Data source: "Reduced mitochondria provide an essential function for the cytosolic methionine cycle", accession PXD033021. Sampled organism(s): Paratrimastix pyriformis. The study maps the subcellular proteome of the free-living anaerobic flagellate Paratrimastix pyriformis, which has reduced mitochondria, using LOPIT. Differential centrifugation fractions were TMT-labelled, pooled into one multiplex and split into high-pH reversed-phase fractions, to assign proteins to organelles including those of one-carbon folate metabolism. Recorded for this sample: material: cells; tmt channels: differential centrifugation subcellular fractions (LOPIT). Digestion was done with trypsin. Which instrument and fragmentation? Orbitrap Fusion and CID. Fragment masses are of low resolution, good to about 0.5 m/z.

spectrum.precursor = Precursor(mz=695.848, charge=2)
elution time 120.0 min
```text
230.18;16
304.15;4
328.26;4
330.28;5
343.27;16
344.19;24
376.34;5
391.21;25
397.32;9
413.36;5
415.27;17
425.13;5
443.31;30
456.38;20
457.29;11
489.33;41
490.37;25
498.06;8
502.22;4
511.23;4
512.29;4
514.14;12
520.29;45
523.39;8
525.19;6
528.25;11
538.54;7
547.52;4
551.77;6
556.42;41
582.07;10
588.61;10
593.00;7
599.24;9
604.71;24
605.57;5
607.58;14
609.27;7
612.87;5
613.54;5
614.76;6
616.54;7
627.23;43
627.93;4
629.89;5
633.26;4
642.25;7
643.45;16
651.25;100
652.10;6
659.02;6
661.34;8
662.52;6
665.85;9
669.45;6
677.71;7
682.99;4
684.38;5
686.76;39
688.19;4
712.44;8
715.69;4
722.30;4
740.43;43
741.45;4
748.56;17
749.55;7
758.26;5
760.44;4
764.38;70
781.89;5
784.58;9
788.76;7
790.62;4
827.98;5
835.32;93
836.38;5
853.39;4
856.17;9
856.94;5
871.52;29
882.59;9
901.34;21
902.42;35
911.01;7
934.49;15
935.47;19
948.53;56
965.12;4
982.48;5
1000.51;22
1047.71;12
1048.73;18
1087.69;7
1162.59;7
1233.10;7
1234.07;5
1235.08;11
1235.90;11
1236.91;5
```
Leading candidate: LDDVLALMESER
Probability correct: 0.99
Modifications: none
Explained intensity: 55%
Backbone bonds with an ion: 9 of 11
Organism: Paratrimastix pyriformis
Observed mass: 1389.681 Da
Identified fragments:
- y2, 304.15
- y3, 391.21
- y4, 520.29
- y5, 651.25
- y6, 764.38
- y7, 835.32
- y8, 948.53
- y9, 1047.71
- y10, 1162.59
- y10++, 582.07
- b3, 344.19
- b4, 443.31
- b5, 556.42
- b6, 627.23
- b7, 740.43
- b8, 871.52
- b9, 1000.51
- b10, 1087.69
- y4-H2O, 502.22
- y5-H2O, 633.26
- b4-H2O, 425.13
- b6-H2O, 609.27
- b8-H2O, 853.39
- b9-H2O, 982.48
- a4, 415.27
- a5, 528.25
- a7, 712.44
- parent-H2O++, 686.76
- y5 isotope, 652.10
- b7 isotope, 741.45
- y7 isotope, 836.38